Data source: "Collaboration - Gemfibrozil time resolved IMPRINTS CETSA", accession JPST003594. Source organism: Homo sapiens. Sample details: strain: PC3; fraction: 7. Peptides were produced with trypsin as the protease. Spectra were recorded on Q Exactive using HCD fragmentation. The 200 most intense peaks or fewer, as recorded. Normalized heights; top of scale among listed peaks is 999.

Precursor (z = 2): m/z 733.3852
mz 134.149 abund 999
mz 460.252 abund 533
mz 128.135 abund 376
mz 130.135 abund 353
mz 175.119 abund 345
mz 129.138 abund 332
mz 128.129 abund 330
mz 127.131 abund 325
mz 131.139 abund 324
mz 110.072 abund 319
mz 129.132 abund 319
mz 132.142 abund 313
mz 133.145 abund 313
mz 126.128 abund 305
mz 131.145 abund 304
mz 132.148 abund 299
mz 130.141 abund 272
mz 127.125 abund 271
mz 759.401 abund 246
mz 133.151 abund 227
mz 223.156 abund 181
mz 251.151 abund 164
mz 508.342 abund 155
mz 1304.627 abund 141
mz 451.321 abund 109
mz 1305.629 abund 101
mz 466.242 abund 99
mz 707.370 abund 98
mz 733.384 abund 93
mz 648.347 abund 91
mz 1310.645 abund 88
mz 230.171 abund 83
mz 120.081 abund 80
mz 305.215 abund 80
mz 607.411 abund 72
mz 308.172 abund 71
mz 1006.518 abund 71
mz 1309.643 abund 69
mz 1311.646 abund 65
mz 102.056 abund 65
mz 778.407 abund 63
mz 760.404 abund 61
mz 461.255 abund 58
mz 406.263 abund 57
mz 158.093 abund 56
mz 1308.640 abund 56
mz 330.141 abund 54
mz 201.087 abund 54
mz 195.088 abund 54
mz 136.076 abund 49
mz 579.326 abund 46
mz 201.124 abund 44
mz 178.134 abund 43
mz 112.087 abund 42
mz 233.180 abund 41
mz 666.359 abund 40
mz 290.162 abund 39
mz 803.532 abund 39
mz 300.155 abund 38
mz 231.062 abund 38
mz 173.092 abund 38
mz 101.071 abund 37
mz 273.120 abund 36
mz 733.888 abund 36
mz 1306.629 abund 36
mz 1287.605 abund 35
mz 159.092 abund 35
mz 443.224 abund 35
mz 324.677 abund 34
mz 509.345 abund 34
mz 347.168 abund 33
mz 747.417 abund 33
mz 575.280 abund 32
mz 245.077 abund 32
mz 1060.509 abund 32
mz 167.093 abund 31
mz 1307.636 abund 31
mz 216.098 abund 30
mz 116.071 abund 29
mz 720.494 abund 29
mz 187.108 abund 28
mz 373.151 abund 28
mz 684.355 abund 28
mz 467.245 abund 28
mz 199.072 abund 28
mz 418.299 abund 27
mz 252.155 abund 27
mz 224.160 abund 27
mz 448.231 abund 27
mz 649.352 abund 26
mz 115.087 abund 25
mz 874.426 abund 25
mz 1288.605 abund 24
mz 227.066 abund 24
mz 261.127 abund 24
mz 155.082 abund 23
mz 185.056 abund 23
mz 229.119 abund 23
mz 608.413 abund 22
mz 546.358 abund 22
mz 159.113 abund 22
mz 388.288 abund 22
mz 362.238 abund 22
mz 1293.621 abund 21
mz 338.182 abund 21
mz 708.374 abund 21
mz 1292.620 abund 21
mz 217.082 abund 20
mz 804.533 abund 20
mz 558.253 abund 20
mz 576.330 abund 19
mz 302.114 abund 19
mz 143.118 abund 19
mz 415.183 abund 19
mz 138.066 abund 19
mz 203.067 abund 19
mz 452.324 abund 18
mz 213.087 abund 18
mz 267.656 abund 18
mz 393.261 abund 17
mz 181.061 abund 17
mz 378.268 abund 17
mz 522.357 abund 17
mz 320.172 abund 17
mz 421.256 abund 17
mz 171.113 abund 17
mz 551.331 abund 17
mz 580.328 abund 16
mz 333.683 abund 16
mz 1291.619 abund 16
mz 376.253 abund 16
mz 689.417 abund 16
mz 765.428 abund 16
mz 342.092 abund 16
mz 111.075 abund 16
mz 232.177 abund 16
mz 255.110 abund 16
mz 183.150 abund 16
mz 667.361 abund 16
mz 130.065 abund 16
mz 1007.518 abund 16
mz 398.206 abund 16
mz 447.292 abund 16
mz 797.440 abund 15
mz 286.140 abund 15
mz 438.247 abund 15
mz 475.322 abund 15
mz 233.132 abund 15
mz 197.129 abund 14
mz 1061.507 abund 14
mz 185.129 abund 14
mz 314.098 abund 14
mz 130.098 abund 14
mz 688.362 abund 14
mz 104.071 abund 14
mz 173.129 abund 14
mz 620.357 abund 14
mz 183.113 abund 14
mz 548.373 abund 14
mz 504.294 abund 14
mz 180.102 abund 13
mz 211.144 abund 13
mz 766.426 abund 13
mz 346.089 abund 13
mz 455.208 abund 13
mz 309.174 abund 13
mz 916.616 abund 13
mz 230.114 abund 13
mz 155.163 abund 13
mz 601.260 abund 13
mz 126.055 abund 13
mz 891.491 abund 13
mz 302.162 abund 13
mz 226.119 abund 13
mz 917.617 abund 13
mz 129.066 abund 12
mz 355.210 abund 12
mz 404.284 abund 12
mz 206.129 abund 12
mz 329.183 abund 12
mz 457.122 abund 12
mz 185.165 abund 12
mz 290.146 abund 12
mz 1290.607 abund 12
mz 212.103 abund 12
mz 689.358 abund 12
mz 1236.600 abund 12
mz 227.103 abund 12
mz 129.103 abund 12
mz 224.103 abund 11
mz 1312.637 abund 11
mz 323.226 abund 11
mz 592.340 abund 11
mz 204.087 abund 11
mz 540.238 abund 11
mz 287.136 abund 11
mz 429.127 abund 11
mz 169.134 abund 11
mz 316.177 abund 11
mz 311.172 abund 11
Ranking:
1) [TMTpro]-TWDALDLGDR [99%]
Intensity explained: 63% | Backbone bonds with an ion: 9 of 9 | From protein: Glycylpeptide N-tetradecanoyltransferase 1 (NMT1, P30419) | Protein positions: 157-166 | Species: Homo sapiens | Observed mass: 1464.756 Da
Assignments: imm. R-NH3 at 112.087, reporter at 126.128, reporter at 127.125, reporter at 127.131, reporter at 128.129, reporter at 128.135, reporter at 129.132, reporter at 129.138, reporter at 130.135, reporter at 130.141, reporter at 131.139, reporter at 131.145, reporter at 132.142, reporter at 132.148, reporter at 133.145, reporter at 133.151, reporter at 134.149, y1-NH3 at 158.093, imm. W at 159.092, y1 at 175.119, y2-NH3 at 273.120, DLG internal at 286.140, y2 at 290.146, DAL internal at 300.155, whole tag at 305.215, y3-NH3 at 330.141, y3 at 347.168, WDA internal at 373.151, a1 at 378.268, b1 at 406.263, DALD internal at 415.183, y4-NH3 at 443.224, y4 at 460.252, y4 isotope at 461.255, y5-NH3 at 558.253, y5 at 575.280, b2 at 592.340, y6 at 688.362, b3 at 707.370, b3 isotope at 708.374, precursor++ at 733.384, precursor++ isotope at 733.888, y7 at 759.401, y7 isotope at 760.404, b4 at 778.407, y8 at 874.426, b5 at 891.491, b6 at 1006.518, b6 isotope at 1007.518, y9 at 1060.509, y9 isotope at 1061.507